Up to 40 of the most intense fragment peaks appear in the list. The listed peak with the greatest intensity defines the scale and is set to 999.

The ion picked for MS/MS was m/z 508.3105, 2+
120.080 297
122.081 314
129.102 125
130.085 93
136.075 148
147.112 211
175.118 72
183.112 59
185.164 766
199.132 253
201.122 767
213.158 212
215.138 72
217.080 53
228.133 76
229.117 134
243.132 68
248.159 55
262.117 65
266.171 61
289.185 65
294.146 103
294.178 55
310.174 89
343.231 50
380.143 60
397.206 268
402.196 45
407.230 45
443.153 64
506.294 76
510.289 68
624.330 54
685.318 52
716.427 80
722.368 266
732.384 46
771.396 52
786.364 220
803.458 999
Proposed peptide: VISSVQLAAK
Reliability: highly likely
Alternative assignments: nothing close
PTMs: none; Chemical formula: C45H82N12O14; Calculated mass: 1014.6073 Da; Precursor error: -0.9 ppm; Intensity explained: 52%; Protein match: Pentatricopeptide repeat-containing protein At3g06430, chloroplastic (EMB2750, Q9SQU6); Residues: 390-399; Order not fixed by the main ion series: V1-I2, S4-L7
Interpreted peaks:
120.080 297 none
122.081 314 none
129.102 125 y1-H2O
130.085 93 y1-NH3
136.075 148 none
147.112 211 y1
175.118 72 none
183.112 59 none
185.164 766 a2
199.132 253 none
201.122 767 y2-NH3
213.158 212 b2
215.138 72 none
217.080 53 none
228.133 76 internal-VQ
229.117 134 none
243.132 68 none
248.159 55 none
262.117 65 none
266.171 61 none
289.185 65 y3
294.146 103 none
294.178 55 none
310.174 89 none
343.231 50 none
380.143 60 none
397.206 268 none
402.196 45 internal-SSVQ
407.230 45 none
443.153 64 none
506.294 76 none
510.289 68 none
624.330 54 none
685.318 52 none
716.427 80 y7
722.368 266 none
732.384 46 none
771.396 52 none
786.364 220 none
803.458 999 y8

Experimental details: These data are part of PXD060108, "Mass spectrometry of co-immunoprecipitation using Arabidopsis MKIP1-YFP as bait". The sample was sourced from Arabidopsis thaliana. The protease here was trypsin. Instrument for these spectra: Q Exactive. Multiply charged fragments may be listed at their singly charged m/z, since the data were charge-deconvoluted.